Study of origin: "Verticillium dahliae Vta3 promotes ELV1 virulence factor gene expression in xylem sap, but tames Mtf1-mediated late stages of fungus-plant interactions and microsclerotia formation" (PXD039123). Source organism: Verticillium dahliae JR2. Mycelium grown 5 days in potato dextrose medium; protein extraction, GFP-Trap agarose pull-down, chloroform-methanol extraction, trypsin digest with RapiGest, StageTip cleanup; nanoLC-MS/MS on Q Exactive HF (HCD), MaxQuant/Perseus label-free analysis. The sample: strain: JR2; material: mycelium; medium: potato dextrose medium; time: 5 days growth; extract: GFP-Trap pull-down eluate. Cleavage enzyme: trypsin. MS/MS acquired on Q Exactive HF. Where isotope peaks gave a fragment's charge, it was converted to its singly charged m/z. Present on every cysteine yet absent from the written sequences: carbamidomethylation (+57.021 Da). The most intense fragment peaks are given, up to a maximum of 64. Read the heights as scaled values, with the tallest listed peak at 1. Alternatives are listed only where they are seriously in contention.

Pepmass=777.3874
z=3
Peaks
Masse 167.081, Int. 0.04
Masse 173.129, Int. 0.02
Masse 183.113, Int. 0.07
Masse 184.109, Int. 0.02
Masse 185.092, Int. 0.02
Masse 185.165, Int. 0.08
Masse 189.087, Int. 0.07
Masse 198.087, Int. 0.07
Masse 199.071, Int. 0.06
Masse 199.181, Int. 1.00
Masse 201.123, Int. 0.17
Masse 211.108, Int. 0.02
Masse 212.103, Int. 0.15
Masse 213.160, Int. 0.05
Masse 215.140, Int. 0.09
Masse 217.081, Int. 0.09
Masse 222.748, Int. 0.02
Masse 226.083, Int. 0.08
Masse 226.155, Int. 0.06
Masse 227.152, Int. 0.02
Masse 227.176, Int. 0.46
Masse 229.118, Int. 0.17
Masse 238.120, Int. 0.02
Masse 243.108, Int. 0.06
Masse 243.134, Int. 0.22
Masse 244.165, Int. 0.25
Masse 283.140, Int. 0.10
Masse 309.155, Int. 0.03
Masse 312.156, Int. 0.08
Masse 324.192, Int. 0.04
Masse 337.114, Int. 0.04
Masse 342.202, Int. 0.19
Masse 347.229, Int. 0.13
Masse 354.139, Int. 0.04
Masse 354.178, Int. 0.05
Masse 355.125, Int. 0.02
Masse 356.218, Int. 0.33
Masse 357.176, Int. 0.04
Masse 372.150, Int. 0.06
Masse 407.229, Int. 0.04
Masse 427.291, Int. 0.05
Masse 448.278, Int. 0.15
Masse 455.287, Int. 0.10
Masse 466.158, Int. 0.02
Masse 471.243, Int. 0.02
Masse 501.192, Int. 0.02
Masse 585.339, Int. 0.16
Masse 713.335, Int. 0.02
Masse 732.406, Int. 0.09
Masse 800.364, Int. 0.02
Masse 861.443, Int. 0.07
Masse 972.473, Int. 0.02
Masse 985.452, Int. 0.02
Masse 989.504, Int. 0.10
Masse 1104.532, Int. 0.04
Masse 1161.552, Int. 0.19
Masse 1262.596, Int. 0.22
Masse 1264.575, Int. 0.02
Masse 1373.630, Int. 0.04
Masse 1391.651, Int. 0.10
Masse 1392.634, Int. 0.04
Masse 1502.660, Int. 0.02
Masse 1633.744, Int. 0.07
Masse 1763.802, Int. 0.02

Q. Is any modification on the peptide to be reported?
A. No.

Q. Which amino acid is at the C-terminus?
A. Lysine (K).

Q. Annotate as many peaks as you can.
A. {"347.23": "y(3) +SIK", "448.28": "y(4) +T", "585.34": "y(5) +H", "732.41": "y(6) +F", "861.44": "y(7) +E", "989.50": "y(8) +Q", "1104.53": "y(9) +D", "1161.55": "y(10) +G", "1262.60": "y(11) +T", "1391.65": "y(12) +E", "1633.74": "y(14) +NQ", "227.18": "b(2) +II", "356.22": "b(3) +E", "455.29": "b(4) +V", "972.47": "y(8)-NH3", "1373.63": "y(12)-H2O", "199.18": "a(2)", "427.29": "a(4)", "173.13": "internal-SI-CO", "183.11": "internal-SI-H2O", "185.17": "internal-VI-CO", "189.09": "internal-TS", "201.12": "internal-SI", "211.11": "internal-EV-H2O", "213.16": "internal-VI", "215.14": "internal-IE-CO", "229.12": "internal-EV", "243.11": "internal-NQ", "243.13": "internal-IE", "324.19": "internal-IEV-H2O", "342.20": "internal-IEV", "354.14": "internal-ENQ-H2O", "357.18": "internal-IEN", "372.15": "internal-ENQ", "471.24": "internal-EVIE", "501.19": "internal-ENQE"}

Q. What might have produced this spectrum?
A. IIEVIENQETGDQEFHTSIK
Match confidence: firm
Lower-ranked matches: -

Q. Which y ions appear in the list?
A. y3, y4, y5, y6, y7, y8, y9, y10, y11, y12 and y14.

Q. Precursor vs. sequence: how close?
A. The m/z should be 777.3885 in theory, so the error is -1.5 ppm.